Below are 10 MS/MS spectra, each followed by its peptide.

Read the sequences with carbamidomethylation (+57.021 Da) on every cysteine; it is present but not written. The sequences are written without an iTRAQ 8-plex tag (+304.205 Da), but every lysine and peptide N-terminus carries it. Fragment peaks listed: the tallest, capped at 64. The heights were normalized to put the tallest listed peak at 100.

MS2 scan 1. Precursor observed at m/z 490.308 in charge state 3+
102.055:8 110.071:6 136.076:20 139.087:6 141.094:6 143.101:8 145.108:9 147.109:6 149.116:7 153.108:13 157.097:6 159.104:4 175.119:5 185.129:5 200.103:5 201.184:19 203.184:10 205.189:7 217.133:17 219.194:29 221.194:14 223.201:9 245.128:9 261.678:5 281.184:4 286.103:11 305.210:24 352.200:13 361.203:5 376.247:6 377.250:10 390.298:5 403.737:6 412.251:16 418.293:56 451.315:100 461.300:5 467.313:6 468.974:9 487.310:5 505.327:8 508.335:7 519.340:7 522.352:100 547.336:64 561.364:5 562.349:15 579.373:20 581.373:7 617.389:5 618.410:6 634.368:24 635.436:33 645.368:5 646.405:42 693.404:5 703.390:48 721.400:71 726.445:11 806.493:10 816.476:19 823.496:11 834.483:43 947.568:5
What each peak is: 451.315 (y1), 522.352 (y2), 261.678 (y2 2+), 635.436 (y3), 418.293 (b1), 505.327 (b2), 634.368 (b3), 721.400 (b4), 834.483 (b5), 947.568 (b6), 618.410 (y3-NH3), 703.390 (b4-H2O), 816.476 (b5-H2O), 390.298 (a1), 693.404 (a4), 806.493 (a5), 185.129 (LA internal), 102.055 (immonium E), 305.210 (tag ion)
Putative IDs:
1) ISESLLAK, firm, 99%
Measured neutral mass: 1467.902 Da

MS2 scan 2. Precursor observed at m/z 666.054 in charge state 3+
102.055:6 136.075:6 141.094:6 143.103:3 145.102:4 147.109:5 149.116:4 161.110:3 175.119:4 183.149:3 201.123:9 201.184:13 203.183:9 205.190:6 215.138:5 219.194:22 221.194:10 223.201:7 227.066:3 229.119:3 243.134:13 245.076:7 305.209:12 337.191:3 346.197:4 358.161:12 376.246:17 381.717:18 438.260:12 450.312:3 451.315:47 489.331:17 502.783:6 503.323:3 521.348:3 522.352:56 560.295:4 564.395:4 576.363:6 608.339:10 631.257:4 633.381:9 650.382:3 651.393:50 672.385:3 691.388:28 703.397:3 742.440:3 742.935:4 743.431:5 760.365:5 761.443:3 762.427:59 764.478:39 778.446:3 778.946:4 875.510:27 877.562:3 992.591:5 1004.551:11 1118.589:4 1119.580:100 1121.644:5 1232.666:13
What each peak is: 451.315 (y1), 522.352 (y2), 651.393 (y3), 764.478 (y4), 877.562 (y5), 992.591 (y6), 376.246 (b1), 489.331 (b2), 576.363 (b3), 691.388 (b4), 762.427 (b5), 875.510 (b6), 1004.551 (b7), 1119.580 (b8), 1232.666 (b9), 633.381 (y3-H2O), 201.123 (IS internal), 215.138 (LE-CO internal), 227.066 (ED-H2O internal), 229.119 (DI internal), 243.134 (LE internal), 245.076 (ED internal), 358.161 (LED internal), 102.055 (immonium E), 305.209 (tag ion)
Putative IDs:
1) AISDALEDILEAK, firm, 99%
Measured neutral mass: 1995.140 Da

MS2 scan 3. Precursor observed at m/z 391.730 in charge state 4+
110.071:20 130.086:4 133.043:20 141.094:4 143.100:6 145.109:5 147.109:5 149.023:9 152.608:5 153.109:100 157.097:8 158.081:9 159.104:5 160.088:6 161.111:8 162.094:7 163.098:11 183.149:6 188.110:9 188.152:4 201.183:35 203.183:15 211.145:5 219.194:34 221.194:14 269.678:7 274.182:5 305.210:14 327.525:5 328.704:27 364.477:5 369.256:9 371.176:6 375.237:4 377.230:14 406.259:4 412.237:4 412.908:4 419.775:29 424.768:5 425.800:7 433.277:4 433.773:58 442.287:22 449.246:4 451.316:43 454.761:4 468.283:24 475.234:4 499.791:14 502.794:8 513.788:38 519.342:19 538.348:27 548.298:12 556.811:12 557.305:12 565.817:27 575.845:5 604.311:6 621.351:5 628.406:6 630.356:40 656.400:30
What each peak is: 451.316 (y1), 538.348 (y2), 269.678 (y2 2+), 454.761 (y5 2+), 406.259 (b1), 519.342 (b2), 656.400 (b3), 328.704 (b3 2+), 377.230 (b4 2+), 433.773 (b5 2+), 513.788 (b6 2+), 557.305 (b7 2+), 424.768 (b5-H2O 2+), 548.298 (b7-H2O 2+), 628.406 (a3), 371.176 (PLC internal), 110.071 (immonium H), 133.043 (immonium C(cam)), 305.210 (tag ion)
Putative IDs:
1) TLHPLCSK, good, 90%
Measured neutral mass: 1562.891 Da

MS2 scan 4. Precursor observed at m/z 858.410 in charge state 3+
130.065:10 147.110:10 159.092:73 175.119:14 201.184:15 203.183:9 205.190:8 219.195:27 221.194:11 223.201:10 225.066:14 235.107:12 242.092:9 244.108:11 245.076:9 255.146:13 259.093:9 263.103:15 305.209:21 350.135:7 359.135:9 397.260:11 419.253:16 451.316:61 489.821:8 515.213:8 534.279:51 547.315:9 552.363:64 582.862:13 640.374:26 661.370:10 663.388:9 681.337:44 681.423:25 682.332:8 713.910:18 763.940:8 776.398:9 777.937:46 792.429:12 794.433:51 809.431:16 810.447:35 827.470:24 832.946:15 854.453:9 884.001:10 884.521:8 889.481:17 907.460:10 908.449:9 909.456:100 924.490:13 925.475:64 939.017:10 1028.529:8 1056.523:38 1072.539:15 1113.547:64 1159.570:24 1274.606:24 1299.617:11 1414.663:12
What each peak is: 451.316 (y1), 552.363 (y2), 810.447 (y4), 925.475 (y5), 1072.539 (y6), 1159.570 (y7), 1274.606 (y8), 419.253 (b1), 534.279 (b2), 794.433 (b4), 909.456 (b5), 1056.523 (b6), 1113.547 (b7), 1299.617 (b8), 1414.663 (b9), 663.388 (y3-H2O), 792.429 (y4-H2O), 907.460 (y5-H2O), 908.449 (y5-NH3), 1028.529 (a6), 235.107 (SF internal), 244.108 (GW internal), 245.076 (DE internal), 259.093 (EE internal), 263.103 (DF internal), 350.135 (DSF internal), 359.135 (GWD internal), 159.092 (immonium W), 305.209 (tag ion)
Putative IDs:
1) NDFIDFGWDSFDEETK, firm, 99%
Measured neutral mass: 2572.208 Da

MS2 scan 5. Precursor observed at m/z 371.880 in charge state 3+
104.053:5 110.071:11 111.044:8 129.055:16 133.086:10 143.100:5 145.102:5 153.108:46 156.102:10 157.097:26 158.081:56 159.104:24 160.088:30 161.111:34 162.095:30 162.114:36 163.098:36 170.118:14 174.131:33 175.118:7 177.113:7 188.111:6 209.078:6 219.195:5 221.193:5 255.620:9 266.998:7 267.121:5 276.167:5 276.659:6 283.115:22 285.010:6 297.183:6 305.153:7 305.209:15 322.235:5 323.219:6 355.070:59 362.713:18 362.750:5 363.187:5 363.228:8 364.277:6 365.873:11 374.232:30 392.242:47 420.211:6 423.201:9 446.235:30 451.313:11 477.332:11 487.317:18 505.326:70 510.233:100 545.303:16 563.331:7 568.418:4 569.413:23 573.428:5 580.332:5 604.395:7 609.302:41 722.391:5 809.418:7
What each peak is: 175.118 (y1), 276.167 (y2), 423.201 (y3), 510.233 (y4), 255.620 (y4 2+), 609.302 (y5), 305.153 (y5 2+), 722.391 (y6), 392.242 (b1), 505.326 (b2), 604.395 (b3), 446.235 (y4-CH4SO), 545.303 (y5-CH4SO), 487.317 (b2-H2O), 477.332 (a2), 365.873 (parent-H2O 3+), 104.053 (immonium M), 305.209 (tag ion)
Putative IDs:
1) SLVSM[Oxidation]TR, firm, 99%
Measured neutral mass: 1112.618 Da

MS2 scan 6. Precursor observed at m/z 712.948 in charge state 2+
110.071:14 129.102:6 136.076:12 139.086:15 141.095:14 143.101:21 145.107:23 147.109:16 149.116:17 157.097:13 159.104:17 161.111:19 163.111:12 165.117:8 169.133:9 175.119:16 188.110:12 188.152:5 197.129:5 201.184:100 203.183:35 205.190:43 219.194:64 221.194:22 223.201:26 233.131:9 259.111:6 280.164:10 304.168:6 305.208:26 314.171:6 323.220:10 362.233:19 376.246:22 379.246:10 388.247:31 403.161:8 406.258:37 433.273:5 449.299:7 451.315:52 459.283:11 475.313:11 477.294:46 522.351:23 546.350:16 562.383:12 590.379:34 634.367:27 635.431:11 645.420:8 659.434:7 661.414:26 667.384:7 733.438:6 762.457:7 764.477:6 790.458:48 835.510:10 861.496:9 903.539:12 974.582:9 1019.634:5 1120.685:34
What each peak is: 451.315 (y1), 522.351 (y2), 635.431 (y3), 764.477 (y4), 835.510 (y5), 1019.634 (y7), 406.258 (b1), 477.294 (b2), 590.379 (b3), 661.414 (b4), 790.458 (b5), 903.539 (b6), 974.582 (b7), 459.283 (b2-H2O), 449.299 (a2), 562.383 (a3), 762.457 (a5), 314.171 (LAE internal), 305.208 (tag ion)
Putative IDs:
1) TALAEIAK, firm, 99%
Measured neutral mass: 1423.881 Da

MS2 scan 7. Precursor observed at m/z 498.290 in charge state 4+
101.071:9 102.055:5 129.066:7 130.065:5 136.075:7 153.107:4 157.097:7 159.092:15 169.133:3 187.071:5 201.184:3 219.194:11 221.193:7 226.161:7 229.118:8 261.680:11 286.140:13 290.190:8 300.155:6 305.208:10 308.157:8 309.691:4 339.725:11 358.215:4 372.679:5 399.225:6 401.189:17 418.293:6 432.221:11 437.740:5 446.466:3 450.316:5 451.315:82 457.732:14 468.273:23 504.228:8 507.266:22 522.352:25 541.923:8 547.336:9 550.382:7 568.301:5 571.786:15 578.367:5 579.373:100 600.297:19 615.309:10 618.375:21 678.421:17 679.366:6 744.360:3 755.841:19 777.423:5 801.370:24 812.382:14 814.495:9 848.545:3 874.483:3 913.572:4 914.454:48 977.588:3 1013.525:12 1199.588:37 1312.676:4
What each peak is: 451.315 (y1), 226.161 (y1 2+), 522.352 (y2), 261.680 (y2 2+), 579.373 (y3), 290.190 (y3 2+), 339.725 (y4 2+), 848.545 (y6), 977.588 (y7), 468.273 (b1), 615.309 (b2), 801.370 (b4), 914.454 (b5), 1013.525 (b6), 1199.588 (b8), 1312.676 (b9), 101.071 (GA-CO internal), 129.066 (GA internal), 157.097 (VG internal), 187.071 (EG internal), 229.118 (VE internal), 286.140 (VEG internal), 300.155 (EGL internal), 102.055 (immonium E), 136.075 (immonium Y), 305.208 (tag ion)
Putative IDs:
1) YM[Oxidation]EGLVEGLVGAK, good, 90%
Measured neutral mass: 1989.131 Da

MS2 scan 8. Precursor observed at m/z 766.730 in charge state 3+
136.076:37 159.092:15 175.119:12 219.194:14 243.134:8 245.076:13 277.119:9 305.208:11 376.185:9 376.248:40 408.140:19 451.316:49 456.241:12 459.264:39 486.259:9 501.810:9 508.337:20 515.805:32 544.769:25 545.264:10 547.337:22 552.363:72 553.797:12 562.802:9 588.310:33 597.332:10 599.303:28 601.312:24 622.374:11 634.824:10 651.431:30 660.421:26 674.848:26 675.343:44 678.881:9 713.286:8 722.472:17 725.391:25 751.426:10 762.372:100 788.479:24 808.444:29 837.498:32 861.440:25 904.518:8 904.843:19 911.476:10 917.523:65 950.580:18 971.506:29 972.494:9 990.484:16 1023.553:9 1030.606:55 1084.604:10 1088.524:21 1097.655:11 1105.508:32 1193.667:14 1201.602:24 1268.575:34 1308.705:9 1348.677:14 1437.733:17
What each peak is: 175.119 (y1), 588.310 (y5), 675.343 (y6), 762.372 (y7), 861.440 (y8), 990.484 (y9), 1105.508 (y10), 1268.575 (y11), 547.337 (b2), 660.421 (b3), 788.479 (b4), 917.523 (b5), 1030.606 (b6), 1193.667 (b7), 1308.705 (b8), 1437.733 (b9), 408.140 (YDE internal), 136.076 (immonium Y)
Putative IDs:
1) EILQEIYDEVSSGNEIR, firm, 99%
Measured neutral mass: 2297.168 Da

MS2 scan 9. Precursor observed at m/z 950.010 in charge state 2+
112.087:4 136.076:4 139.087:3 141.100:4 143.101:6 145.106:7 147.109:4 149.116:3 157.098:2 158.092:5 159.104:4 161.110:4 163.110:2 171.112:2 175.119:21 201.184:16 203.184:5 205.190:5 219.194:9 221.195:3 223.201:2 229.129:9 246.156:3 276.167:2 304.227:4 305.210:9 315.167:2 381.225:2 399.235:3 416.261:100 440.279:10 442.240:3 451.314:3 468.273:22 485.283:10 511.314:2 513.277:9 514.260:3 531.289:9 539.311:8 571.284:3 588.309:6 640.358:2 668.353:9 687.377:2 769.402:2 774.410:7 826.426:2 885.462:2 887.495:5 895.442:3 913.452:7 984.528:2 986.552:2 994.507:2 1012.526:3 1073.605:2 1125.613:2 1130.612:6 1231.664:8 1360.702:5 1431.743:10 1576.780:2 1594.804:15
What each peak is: 175.119 (y1), 246.156 (y2), 416.261 (y4), 531.289 (y5), 588.309 (y6), 687.377 (y7), 774.410 (y8), 887.495 (y9), 986.552 (y10), 1073.605 (y11), 1130.612 (y12), 1231.664 (y13), 1360.702 (y14), 1431.743 (y15), 468.273 (b1), 539.311 (b2), 668.353 (b3), 769.402 (b4), 826.426 (b5), 913.452 (b6), 1012.526 (b7), 1125.613 (b8), 158.092 (y1-NH3), 229.129 (y2-NH3), 399.235 (y4-NH3), 513.277 (y5-H2O), 514.260 (y5-NH3), 571.284 (y6-NH3), 895.442 (b6-H2O), 994.507 (b7-H2O), 440.279 (a1), 511.314 (a2), 640.358 (a3), 885.462 (a6), 984.528 (a7), 157.098 (VG internal), 171.112 (GI internal), 112.087 (immonium R-NH3), 136.076 (immonium Y), 305.210 (tag ion)
Putative IDs:
1) YAETGSVISVGDGIAR, firm, 99%
Measured neutral mass: 1898.005 Da

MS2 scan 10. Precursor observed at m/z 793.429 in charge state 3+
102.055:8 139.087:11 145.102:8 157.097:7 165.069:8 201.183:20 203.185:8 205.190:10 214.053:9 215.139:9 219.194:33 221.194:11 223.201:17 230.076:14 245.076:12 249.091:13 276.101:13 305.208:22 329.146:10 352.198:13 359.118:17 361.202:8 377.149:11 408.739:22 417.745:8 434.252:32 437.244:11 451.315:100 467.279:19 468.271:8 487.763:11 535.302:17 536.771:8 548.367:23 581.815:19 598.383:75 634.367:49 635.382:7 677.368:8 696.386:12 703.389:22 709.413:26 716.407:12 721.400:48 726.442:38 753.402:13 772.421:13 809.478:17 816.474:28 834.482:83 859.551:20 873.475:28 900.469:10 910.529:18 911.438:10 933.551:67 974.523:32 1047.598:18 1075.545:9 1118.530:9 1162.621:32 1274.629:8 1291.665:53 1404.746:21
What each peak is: 451.315 (y1), 598.383 (y2), 726.442 (y3), 873.475 (y4), 437.244 (y4 2+), 974.523 (y5), 487.763 (y5 2+), 434.252 (b1), 535.302 (b2), 634.367 (b3), 721.400 (b4), 834.482 (b5), 933.551 (b6), 1047.598 (b7), 1162.621 (b8), 1291.665 (b9), 1404.746 (b10), 709.413 (y3-NH3), 809.478 (y4-CH4SO), 910.529 (y5-CH4SO), 703.389 (b4-H2O), 816.474 (b5-H2O), 1274.629 (b9-NH3), 215.139 (LT internal), 230.076 (ND internal), 245.076 (DE internal), 249.091 (TM[Oxidation] internal), 276.101 (M[Oxidation]Q internal), 329.146 (VND internal), 359.118 (NDE internal), 377.149 (TM[Oxidation]Q internal), 102.055 (immonium E)
Putative IDs:
1) ETVSLVNDELTM[Oxidation]QFK, firm, 99%
Measured neutral mass: 2377.265 Da

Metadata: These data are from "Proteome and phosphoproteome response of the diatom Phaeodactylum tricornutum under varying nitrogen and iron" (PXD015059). Material from Phaeodactylum tricornutum was analysed. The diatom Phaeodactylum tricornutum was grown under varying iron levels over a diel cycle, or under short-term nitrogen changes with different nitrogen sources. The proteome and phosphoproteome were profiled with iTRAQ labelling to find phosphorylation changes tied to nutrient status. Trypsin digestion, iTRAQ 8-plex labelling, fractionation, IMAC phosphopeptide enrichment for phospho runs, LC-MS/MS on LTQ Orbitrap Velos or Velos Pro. The digesting enzyme was trypsin. Instrument: LTQ Orbitrap Velos.